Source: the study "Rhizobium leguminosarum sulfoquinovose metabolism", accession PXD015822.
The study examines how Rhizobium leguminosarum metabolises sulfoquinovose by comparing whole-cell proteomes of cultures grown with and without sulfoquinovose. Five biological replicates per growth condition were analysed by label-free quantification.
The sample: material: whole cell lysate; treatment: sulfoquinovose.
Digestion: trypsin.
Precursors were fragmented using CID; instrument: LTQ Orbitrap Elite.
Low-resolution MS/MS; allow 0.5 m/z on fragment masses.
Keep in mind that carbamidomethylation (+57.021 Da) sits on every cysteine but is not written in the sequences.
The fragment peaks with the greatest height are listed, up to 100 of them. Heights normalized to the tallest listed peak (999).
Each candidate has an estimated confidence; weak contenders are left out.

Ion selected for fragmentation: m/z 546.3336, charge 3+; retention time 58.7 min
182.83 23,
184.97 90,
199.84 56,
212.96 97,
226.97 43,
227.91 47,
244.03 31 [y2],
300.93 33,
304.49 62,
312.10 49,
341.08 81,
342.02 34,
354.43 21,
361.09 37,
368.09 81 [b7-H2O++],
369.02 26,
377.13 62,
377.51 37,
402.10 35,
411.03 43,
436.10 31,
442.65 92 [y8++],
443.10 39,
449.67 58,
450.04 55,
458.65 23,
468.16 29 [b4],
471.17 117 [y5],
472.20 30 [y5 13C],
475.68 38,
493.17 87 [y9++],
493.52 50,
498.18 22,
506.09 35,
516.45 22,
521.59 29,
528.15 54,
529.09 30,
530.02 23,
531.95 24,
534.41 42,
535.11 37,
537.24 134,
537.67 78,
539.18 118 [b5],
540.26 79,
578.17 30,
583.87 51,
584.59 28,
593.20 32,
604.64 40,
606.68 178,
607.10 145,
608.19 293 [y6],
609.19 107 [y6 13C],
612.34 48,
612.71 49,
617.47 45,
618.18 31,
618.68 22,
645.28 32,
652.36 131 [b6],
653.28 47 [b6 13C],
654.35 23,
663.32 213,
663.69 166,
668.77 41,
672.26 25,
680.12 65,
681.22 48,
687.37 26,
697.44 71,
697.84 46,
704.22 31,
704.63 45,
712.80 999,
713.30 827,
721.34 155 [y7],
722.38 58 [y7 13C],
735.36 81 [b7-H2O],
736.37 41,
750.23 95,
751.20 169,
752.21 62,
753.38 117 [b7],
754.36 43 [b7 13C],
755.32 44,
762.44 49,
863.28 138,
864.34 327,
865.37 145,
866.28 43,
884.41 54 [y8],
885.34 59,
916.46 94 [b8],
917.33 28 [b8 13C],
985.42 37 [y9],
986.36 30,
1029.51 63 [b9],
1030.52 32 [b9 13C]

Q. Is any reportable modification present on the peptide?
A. No.

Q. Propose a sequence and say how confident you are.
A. RVVIALTYIHGIGPK
Conf.: confident, 99%

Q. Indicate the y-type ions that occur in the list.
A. y2, y5, y6, y7, y8 and y9.